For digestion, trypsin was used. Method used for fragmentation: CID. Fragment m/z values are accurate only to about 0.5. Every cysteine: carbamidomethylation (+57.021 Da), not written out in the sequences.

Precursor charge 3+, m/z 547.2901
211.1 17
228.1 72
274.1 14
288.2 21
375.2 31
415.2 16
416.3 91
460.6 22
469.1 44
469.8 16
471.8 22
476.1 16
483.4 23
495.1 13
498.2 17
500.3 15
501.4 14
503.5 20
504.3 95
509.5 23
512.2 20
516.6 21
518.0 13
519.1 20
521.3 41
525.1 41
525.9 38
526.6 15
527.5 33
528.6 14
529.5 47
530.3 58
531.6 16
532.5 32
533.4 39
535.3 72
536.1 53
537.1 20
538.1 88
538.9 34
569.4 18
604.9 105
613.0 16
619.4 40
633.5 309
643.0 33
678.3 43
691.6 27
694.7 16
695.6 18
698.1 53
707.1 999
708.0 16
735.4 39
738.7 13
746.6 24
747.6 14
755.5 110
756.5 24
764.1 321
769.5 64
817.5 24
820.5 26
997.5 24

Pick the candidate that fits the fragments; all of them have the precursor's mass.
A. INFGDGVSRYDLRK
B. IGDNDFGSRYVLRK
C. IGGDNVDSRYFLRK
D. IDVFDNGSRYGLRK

Option A.

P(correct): 99%
Marked peaks: b2 at 228.1; b3 at 375.2; y3 at 416.3; b5-17 at 530.3; y9-18(2+) at 538.1; y10(2+) at 604.9; y11(2+) at 633.5; y12(2+) at 707.1; y13(2+) at 764.1